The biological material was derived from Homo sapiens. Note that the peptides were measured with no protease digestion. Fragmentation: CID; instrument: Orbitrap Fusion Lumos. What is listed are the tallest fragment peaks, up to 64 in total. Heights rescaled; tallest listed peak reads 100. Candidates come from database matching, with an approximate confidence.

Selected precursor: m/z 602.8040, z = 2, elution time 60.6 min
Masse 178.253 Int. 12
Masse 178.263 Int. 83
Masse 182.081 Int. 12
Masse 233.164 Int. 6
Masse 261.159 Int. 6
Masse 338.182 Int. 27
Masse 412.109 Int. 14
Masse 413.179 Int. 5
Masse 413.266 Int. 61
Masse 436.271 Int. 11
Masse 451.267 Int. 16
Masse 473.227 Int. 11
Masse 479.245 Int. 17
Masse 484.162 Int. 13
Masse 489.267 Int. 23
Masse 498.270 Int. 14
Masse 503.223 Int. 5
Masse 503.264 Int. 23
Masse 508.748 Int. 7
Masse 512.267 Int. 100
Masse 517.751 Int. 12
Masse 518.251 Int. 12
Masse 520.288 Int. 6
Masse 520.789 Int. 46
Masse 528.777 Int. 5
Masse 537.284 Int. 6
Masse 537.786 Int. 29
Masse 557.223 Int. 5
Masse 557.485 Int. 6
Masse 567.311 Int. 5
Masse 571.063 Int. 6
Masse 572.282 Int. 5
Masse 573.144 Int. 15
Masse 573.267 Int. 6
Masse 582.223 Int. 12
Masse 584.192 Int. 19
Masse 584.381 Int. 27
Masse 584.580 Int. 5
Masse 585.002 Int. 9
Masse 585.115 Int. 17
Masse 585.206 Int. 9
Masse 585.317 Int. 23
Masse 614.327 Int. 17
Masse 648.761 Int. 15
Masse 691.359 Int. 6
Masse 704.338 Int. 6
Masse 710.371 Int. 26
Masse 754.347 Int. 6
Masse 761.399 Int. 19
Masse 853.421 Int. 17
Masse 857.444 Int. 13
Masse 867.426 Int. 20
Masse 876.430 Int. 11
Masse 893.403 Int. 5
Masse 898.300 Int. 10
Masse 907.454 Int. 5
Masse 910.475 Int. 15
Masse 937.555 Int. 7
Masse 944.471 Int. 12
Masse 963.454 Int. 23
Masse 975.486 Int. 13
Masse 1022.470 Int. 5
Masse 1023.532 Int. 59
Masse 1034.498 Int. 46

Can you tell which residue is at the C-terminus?
Y, tyrosine.

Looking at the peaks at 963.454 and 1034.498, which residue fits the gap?
The observed gap, 71.044, agrees with the residue mass of alanine (A), 71.037.

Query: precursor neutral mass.
Using (m/z − 1.00728) × 2, the mass is 1203.593 Da.

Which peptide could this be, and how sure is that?
AVASDFYLRY (confidence 99%)

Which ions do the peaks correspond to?
mz,ion
182.081,y1+
338.182,y2+
451.267,y3+
614.327,y4+
761.399,y5+
876.430,y6+
963.454,y7+
1034.498,y8+
517.751,y8++
754.347,b7+
867.426,b8+
1023.532,b9+
512.267,b9++
473.227,y7-H2O++
508.748,y8-H2O++
573.267,b6-H2O+
503.264,b9-H2O++
518.251,y8++ M+1

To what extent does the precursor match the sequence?
+0.8 ppm, based on a calculated m/z of 602.8035.

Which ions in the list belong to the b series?
b7, b8 and b9.

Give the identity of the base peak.
The ion observed at m/z 512.267 is b9++. It represents the first 9 residues (AVASDFYLR), charge 2+.

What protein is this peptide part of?
Protein mago nashi homolog 2 (MAGOHB, Q96A72), residues 2 to 11.